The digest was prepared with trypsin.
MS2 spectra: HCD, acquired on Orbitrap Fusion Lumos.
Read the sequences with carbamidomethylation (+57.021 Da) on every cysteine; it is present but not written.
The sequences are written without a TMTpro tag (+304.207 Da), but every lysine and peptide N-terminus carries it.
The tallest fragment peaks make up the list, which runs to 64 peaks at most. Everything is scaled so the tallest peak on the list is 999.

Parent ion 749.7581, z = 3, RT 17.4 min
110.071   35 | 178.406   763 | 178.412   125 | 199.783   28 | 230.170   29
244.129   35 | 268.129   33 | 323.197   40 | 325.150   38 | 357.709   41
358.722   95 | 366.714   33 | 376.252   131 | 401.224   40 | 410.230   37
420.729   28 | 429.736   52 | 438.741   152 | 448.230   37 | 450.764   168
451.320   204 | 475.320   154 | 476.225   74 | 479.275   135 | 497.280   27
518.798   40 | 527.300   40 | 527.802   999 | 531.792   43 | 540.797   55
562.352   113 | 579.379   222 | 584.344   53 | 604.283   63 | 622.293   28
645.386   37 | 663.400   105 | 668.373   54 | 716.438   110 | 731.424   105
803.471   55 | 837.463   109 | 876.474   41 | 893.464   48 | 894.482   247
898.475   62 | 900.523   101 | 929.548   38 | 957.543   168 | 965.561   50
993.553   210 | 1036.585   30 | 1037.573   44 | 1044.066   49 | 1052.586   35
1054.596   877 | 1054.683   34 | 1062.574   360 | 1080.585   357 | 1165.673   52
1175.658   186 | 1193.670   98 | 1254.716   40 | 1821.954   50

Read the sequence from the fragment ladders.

The neutral mass calculated from the precursor m/z 749.7581 and charge 3+ is 2246.252 Da.

Start at 19.018 (water plus a proton) and follow the y series from the C-terminus:
y1 451.320: +432.302 = K(+304.21)
y2 579.379: +128.059 = Q
y3 716.438: +137.059 = H
y4 803.471: +87.033 = S
y5 900.523: +97.052 = P
y6 957.543: +57.020 = G
y7 1054.596: +97.053 = P
y9 1254.716: +200.120 = tentatively L/I + S, or T + V, order unknown
From the end of the y ladder to the whole peptide (MH+): 992.54 = a gap that this step does not resolve

The b-ion series, read from the N-terminus, with a start of 1.007 (one proton):
b1 376.252: +375.245 = A with the terminal +304.21
b2 475.320: +99.068 = V
b3 562.352: +87.032 = S
b4 663.400: +101.048 = T
b6 837.463: +174.063 = a gap consistent with S + S
b7 894.482: +57.019 = G
b8 993.553: +99.071 = V
b9 1080.585: +87.032 = S
b10 1193.670: +113.085 = L/I

These singly charged ions give only part of the sequence: AVST[gap 174.063]GVSLPGPSHQK. L stands for leucine or isoleucine, which have the same mass.

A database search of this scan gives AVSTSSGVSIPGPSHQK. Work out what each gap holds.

- SS: calculated 174.064, observed 174.063
Calculated mass 2246.252 Da; observed 2246.252 Da.

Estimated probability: 0.99
Explained peaks:
* 527.802 = y7++
* 1054.596 = y7
* 1062.574 = b9-H2O
* 1080.585 = b9
* 894.482 = b7
* 579.379 = y2
* 993.553 = b8
* 451.320 = y1
* 1175.658 = b10-H2O
* 450.764 = y5++
* 957.543 = y6
* 475.320 = b2
* 479.275 = y6++
* 376.252 = b1
* 562.352 = b3
* 716.438 = y3
* 837.463 = b6
* 663.400 = b4
* 900.523 = y5
* 1193.670 = b10
* 358.722 = y3++
* 476.225 = int PGPSH
* 604.283 = int PGPSHQ
* 803.471 = y4
* 584.344 = y8++
* 1165.673 = a10
* 965.561 = a8
* 1037.573 = y7-NH3
* 876.474 = b7-H2O
* 1254.716 = y9
* 518.798 = y7-H2O++
* 645.386 = b4-H2O
* 1052.586 = a9
* 110.071 = immonium H
* 244.129 = int SGV
* 1036.585 = y7-H2O